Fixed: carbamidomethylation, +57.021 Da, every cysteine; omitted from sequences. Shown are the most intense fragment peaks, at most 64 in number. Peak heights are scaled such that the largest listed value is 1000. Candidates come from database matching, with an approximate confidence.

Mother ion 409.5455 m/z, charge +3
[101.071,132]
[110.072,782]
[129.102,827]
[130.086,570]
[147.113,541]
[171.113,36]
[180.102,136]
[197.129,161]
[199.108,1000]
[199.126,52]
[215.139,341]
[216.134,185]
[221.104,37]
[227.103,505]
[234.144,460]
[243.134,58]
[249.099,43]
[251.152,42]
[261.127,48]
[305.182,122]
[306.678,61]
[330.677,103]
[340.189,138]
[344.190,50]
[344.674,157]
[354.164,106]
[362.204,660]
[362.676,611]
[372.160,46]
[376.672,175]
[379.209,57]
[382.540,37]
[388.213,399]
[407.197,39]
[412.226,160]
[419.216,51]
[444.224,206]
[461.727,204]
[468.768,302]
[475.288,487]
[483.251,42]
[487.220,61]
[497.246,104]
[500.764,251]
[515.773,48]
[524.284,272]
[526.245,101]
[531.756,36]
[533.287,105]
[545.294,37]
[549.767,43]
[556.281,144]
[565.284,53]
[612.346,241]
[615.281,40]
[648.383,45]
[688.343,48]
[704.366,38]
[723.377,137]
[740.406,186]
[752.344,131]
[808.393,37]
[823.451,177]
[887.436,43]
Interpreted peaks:
147.11	y1
234.14	y2
305.18	y3
362.20	y4
475.29	y5
612.35	y6
306.68	y6(2+)
740.41	y7
887.44	y8
444.22	y8(2+)
500.76	y9(2+)
565.28	y10(2+)
227.10	b2
340.19	b3
487.22	b4
615.28	b5
752.34	b6
376.67	b6(2+)
461.73	b8(2+)
497.25	b9(2+)
129.10	y1-H2O
130.09	y1-NH3
216.13	y2-H2O
344.19	y4-H2O
723.38	y7-NH3
412.23	y8-CH4SO(2+)
468.77	y9-CH4SO(2+)
533.29	y10-CH4SO(2+)
556.28	y10-H2O(2+)
688.34	b6-CH4SO
531.76	b10-H2O(2+)
199.11	a2
388.21	precursor-CH4SO(3+)
171.11	internal LG
215.14	internal EL-CO
243.13	internal EL
251.15	internal HL
261.13	internal LM(+15.99)
379.21	internal QHL
526.25	internal LM(+15.99)QH
101.07	imm(Q)
110.07	imm(H)
Best hit: PELM(+15.99)QHLGASK [0.99]
Elemental formula: C52H87N15O17S | Precursor mass error: +1.8 ppm | Matched intensity: 82% | Bond coverage: 10 of 10 | Source protein: GTP cyclohydrolase 1 feedback regulatory protein (GCHFR, P30047) | Protein positions: 26-36 | Precursor neutral mass: 1225.615 Da | Stretches of unproven order: none

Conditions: The sample was sourced from Homo sapiens. Sample conditions: method: Q Exactive, LC-MS/MS. The fragmentation method was HCD.